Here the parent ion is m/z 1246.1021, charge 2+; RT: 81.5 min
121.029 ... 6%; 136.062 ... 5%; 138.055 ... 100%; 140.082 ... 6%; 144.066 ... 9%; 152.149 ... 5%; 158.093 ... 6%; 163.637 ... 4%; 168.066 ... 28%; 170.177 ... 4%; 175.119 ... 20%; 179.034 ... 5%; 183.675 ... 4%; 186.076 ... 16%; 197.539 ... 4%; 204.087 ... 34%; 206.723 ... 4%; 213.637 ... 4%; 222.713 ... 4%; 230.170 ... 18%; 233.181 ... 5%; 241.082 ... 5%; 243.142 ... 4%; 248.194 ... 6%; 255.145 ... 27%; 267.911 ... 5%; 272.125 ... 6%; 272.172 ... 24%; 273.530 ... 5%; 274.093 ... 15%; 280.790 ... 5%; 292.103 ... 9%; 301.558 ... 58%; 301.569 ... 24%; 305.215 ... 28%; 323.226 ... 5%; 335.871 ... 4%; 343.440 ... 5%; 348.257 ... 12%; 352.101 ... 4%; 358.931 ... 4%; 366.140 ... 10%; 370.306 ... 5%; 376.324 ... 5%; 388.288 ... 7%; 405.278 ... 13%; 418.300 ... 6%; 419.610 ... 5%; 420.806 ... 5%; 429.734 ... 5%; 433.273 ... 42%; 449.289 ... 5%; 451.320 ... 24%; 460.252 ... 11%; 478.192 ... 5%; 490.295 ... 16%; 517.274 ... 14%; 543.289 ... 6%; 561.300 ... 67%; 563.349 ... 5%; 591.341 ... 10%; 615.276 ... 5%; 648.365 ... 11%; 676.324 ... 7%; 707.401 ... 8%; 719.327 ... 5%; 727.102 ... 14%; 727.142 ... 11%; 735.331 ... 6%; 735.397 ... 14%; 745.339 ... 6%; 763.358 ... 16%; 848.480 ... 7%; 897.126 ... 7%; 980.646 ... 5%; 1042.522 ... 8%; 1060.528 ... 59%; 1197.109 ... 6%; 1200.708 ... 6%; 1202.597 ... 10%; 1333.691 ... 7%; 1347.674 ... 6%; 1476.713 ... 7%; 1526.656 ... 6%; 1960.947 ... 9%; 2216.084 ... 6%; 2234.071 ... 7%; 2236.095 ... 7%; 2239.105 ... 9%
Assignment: (+304.21)-QGTGSLS(+79.97)ESSIPSISDTSTPR
Match confidence: 98%
Next best: none in contention
Modified residues: a TMTpro tag on the N-terminus and phosphorylation on S7
Monoisotopic mass: 2490.1811 Da
Intensity explained: 41%
Cleavages seen: 15 of 20
Taxon: Mus musculus
Neutral mass: 2490.190 Da
Interpreted peaks: y1-NH3+ at 158.093, y1+ at 175.119, y2-NH3+ at 255.145, y2+ at 272.172, tag ion at 305.215, a1+ at 405.278, b1+ at 433.273, y4+ at 460.252, b2+ at 490.295, y5-H2O+ at 543.289, y5+ at 561.300, a3+ at 563.349, b3+ at 591.341, b4+ at 648.365, y6+ at 676.324, a5+ at 707.401, b5+ at 735.397, y7+ at 763.358, b6+ at 848.480, y10-H2O+ at 1042.522, y10+ at 1060.528, parent-H3PO4++ at 1197.109, b11-H3PO4+ at 1333.691, y13+ at 1347.674, y14+ at 1476.713, y20-H3PO4+ at 1960.947

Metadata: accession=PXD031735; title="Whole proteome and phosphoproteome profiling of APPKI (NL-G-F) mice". The biological material was derived from Mus musculus. Conditions of this sample: material: brain. The sample was digested using trypsin. The spectra come from Q Exactive HF, and fragmentation was by HCD.